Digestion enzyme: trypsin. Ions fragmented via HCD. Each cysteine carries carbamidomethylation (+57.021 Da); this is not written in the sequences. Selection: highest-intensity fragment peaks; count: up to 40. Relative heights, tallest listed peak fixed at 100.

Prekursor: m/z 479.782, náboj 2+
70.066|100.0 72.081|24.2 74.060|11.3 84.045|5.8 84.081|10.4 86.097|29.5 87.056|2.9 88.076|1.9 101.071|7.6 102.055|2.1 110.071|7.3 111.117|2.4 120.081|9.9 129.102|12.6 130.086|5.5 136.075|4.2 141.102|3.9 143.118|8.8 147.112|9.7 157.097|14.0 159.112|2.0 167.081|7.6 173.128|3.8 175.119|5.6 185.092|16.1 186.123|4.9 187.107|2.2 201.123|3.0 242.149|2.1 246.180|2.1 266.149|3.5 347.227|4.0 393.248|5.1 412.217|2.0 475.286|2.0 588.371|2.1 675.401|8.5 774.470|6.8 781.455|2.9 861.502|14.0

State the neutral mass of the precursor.
957.549 Da. Working: subtract the proton mass 1.00728 from the m/z, then multiply by 2.

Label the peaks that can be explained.
imm P at 70.066; imm V at 72.081; imm T at 74.060; imm Q-NH3 at 84.045; imm K-NH3 at 84.081; imm L/I at 86.097; imm Q at 101.071; y1-H2O at 129.102; y1-NH3 at 130.086; y1 at 147.112; a2 at 157.097; int(SV-CO) at 159.112; b2-H2O at 167.081; int(SL-CO) at 173.128; b2 at 185.092; int(SV) at 187.107; int(SL) at 201.123; int(LQ) at 242.149; y2 at 246.180; b3-H2O at 266.149; y3 at 347.227; y4 at 475.286; y5 at 588.371; y6 at 675.401; y7 at 774.470; y8 at 861.502

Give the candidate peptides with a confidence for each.
PSVSLQTVK
Probability correct: 99%
Close rivals: none

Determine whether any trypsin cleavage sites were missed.
No missed cleavages.

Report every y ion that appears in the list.
y1, y2, y3, y4, y5, y6, y7 and y8.

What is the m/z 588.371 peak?
The peak at m/z 588.371 belongs to y5, i.e. the last 5 residues (LQTVK), charge 1+.